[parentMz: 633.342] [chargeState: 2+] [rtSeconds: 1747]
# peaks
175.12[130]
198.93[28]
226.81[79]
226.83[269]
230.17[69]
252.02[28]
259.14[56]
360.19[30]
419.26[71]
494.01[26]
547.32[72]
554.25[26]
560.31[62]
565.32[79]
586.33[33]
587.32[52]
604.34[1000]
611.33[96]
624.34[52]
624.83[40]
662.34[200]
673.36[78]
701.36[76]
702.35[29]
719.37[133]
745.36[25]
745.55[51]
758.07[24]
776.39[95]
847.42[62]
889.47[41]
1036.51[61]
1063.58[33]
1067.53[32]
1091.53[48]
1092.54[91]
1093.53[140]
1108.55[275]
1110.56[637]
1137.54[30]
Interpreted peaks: y1 175.12, y6 604.34, y7^2 360.19, y8 847.42, b1 419.26, b2 547.32, b3 662.34, b4 719.37, b5 776.39, b6 889.47, y2-17 259.14, y6-18 586.33, y6-17 587.32, b4-18 701.36, prec-18^2 624.34, prec-17^2 624.83
Plausible peptides:
1) (+304.21)-NQN(+0.98)GGLTTR 99%
Modifications: a TMTpro tag on the N-terminus and deamidation on N3; Calculated mass: 1264.6696 Da; Share of listed intensity explained: 48%; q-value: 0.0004; Protein match: Uncharacterized protein (Bd0520, Q6MQF0); Measured neutral mass: 1264.669 Da

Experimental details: Proteolysis: trypsin. Instrument used: Orbitrap Fusion Lumos.